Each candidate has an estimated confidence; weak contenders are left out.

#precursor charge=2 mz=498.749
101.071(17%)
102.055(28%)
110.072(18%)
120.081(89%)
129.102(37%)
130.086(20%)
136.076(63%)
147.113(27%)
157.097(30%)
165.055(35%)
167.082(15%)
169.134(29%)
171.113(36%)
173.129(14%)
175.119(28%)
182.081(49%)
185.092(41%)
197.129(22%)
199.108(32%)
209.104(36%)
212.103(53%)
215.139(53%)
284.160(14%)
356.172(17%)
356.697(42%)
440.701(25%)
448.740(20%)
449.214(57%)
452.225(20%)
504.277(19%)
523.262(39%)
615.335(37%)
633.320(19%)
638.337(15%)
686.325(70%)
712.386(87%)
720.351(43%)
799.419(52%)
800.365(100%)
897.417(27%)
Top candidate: VPNYANYR
Conf.: 99%
Mods: none
Theoretical neutral mass: 995.4825 Da
Share of listed intensity explained: 32%
Cleavages seen: 6 of 7
Precursor neutral mass: 995.483 Da
Termini: one end was not made by the enzyme
Interpreted peaks: immonium Y at 136.076, a2 at 169.134, y1 at 175.119, b2 at 197.129, y7-NH3(2+) at 440.701, y7(2+) at 449.214, y3 at 452.225, y4 at 523.262, y5 at 686.325, y6 at 800.365, y7 at 897.417

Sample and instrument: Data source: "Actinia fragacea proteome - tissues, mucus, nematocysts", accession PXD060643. Sample: Actinia fragacea. Proteins were cut into peptides with trypsin. Tandem mass spectra were obtained on Q Exactive HF by means of HCD fragmentation.